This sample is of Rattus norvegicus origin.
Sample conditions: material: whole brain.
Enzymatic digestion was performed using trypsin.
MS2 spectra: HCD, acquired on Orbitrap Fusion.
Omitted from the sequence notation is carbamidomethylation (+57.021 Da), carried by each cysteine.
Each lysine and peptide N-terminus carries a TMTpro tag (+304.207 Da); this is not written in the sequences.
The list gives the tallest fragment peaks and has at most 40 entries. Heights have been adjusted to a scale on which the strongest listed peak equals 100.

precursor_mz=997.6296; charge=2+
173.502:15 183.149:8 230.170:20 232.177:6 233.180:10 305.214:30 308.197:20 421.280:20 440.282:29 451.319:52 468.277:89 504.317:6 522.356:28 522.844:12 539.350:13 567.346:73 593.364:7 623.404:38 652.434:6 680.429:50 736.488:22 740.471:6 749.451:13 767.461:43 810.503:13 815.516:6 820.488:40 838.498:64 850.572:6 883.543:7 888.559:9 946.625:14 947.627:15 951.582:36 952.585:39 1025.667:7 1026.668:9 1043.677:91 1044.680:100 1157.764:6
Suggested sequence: YVISAIPPILTAK
Reliability: confident
Lower-ranked matches: none close
Elemental formula: C83[13C]14H162N16[15N]4O23 | Error: -1.3 ppm | Matched intensity: 88% | Backbone bonds with an ion: 11 of 12 | Protein: Amine oxidase [flavin-containing] A (Maoa, P21396) | Location: 268-280 | Species: Rattus norvegicus | Measured neutral mass: 1993.245 Da | Residues whose order the peaks leave open: P8-I9
Explained peaks: 451.319 [y1 +K] | 522.356 [y2 +A] | 623.404 [y3 +T] | 736.488 [y4 +L] | 946.625 [y6 +PI] | 1043.677 [y7 +P] | 468.277 [b1 +Y] | 567.346 [b2 +V] | 680.429 [b3 +I] | 767.461 [b4 +S] | 838.498 [b5 +A] | 951.582 [b6 +I] | 1025.667 [y7-H2O] | 749.451 [b4-H2O] | 820.488 [b5-H2O] | 440.282 [a1] | 539.350 [a2] | 652.434 [a3] | 810.503 [a5] | 308.197 [int. IPP] | 421.280 [int. IPPI] | 593.364 [int. PPILTA] | 305.214 [tag ion] | 947.627 [y6 13C] | 952.585 [b6 13C] | 1044.680 [y7 13C]